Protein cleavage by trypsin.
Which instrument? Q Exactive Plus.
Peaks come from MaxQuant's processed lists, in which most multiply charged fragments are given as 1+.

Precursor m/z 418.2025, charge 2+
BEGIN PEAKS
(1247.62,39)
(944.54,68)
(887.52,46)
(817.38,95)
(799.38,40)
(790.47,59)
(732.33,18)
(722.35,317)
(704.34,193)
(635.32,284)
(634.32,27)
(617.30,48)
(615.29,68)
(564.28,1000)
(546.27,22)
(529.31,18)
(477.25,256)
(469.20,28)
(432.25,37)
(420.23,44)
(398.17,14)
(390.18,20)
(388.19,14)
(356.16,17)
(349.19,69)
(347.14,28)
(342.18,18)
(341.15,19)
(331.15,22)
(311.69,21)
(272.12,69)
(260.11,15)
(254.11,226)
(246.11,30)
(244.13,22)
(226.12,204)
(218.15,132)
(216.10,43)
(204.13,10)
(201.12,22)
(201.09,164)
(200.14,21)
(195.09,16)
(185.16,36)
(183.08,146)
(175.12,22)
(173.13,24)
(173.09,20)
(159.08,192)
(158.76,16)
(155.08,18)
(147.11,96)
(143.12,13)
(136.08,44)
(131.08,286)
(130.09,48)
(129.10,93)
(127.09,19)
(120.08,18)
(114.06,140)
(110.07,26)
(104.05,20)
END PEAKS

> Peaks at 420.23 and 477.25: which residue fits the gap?
The separation is 57.02, consistent with glycine (G) at residue mass 57.02.

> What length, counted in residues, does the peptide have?
The peptide is 9 residues long.

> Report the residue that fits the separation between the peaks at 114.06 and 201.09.
Difference 87.03, in line with serine (S) (residue mass 87.03).

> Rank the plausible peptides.
(ac)-ASASGAMAK (confidence 0.99)

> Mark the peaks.
| m/z | ion |
|---|---|
| 104.05 | imm(M) |
| 114.06 | b1 |
| 129.10 | y1-H2O |
| 130.09 | y1-NH3 |
| 131.08 | SA-CO internal |
| 147.11 | y1 |
| 159.08 | SA internal |
| 173.09 | a2 |
| 183.08 | b2-H2O |
| 200.14 | y2-H2O |
| 201.09 | b2 |
| 201.12 | y2-NH3 |
| 216.10 | ASG internal |
| 218.15 | y2 |
| 244.13 | a3 |
| 246.11 | SAS internal |
| 254.11 | b3-H2O |
| 260.11 | GAM internal |
| 272.12 | b3 |
| 341.15 | b4-H2O |
| 347.14 | SGAM internal |
| 349.19 | y3 |
| 398.17 | b5-H2O |
| 420.23 | y4 |
| 469.20 | b6-H2O |
| 477.25 | y5 |
| 546.27 | y6-H2O |
| 564.28 | y6 |
| 617.30 | y7-H2O |
| 635.32 | y7 |
| 704.34 | y8-H2O |
| 722.35 | y8 |

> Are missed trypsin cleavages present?
No missed sites.

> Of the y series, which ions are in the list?
y1, y2, y3, y4, y5, y6, y7 and y8.